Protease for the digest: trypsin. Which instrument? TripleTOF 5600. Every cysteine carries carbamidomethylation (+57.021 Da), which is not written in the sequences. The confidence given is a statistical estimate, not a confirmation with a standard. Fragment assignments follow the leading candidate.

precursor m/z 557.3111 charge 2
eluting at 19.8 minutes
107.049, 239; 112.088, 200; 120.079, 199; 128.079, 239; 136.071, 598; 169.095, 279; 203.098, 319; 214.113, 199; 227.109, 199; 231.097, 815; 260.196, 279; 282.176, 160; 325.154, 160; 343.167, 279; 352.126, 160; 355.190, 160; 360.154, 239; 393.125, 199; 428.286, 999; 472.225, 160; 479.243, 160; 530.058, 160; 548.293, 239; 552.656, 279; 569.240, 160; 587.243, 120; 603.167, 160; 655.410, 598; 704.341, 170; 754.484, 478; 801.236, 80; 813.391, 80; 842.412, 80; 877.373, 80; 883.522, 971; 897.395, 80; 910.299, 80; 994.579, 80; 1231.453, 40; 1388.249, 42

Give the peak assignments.
428.286,y4
883.522,y8
231.097,b2
655.410,y6
754.484,y7
169.095,PA internal
260.196,y2

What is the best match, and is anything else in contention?
TEEVNLPAIK
Estimated probability: 0.99

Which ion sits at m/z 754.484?
The peak at m/z 754.484 belongs to y7, i.e. the last 7 residues (VNLPAIK), charge 1+.

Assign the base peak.
The peak at m/z 428.286 is y4: the last 4 residues (PAIK), charge 1+.